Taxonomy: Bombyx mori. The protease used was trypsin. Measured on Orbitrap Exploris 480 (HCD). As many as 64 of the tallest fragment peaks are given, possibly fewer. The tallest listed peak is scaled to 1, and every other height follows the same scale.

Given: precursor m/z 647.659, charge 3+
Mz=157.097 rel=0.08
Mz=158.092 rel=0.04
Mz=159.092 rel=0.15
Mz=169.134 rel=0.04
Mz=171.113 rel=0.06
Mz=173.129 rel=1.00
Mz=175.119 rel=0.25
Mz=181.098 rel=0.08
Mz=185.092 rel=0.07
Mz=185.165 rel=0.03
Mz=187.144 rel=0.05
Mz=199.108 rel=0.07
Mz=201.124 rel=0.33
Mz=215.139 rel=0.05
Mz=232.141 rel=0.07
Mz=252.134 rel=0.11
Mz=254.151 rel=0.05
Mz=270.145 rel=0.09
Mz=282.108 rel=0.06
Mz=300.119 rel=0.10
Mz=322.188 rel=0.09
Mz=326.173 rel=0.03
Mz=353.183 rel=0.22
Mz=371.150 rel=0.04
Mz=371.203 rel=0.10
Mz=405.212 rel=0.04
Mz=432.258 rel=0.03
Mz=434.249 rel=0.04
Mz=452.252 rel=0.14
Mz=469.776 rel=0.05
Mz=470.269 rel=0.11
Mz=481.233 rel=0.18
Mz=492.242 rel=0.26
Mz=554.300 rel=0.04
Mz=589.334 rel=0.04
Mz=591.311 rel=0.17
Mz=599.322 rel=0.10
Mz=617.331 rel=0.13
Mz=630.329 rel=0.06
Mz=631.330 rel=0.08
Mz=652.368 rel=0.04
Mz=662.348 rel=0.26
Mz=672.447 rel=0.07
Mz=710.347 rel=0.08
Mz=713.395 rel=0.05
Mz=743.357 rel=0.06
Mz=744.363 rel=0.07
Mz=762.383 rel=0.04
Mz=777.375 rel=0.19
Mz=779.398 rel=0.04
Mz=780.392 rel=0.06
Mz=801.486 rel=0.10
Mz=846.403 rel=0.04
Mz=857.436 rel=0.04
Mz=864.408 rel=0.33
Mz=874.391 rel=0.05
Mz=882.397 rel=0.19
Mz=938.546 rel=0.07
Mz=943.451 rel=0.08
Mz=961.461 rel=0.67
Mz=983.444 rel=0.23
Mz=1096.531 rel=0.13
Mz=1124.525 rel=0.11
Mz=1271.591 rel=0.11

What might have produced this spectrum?
TVPTATVFYPSDAVSTER
Probability correct: 99%

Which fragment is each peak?
175.119  y1
405.212  y3
492.242  y4
591.311  y5
662.348  y6
777.375  y7
864.408  y8
961.461  y9
481.233  y9²⁺
1124.525  y10
1271.591  y11
201.124  b2
158.092  y1-NH3
846.403  y8-H2O
943.451  y9-H2O
452.252  b5-H2O
652.368  b7-H2O
173.129  a2
157.097  int(PS-CO)
171.113  int(AV)
181.098  int(PT-H2O)
185.092  int(PS)
199.108  int(PT)
252.134  int(PTA-H2O)
270.145  int(PTA)
282.108  int(PSD-H2O)
300.119  int(PSD)
617.331  int(PTATVF)

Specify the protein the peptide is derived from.
transketolase (692848, Q2F645), residues 439 to 456.

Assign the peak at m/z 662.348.
At m/z 662.348 the ion is y6, which denotes the last 6 residues (AVSTER), charge 1+.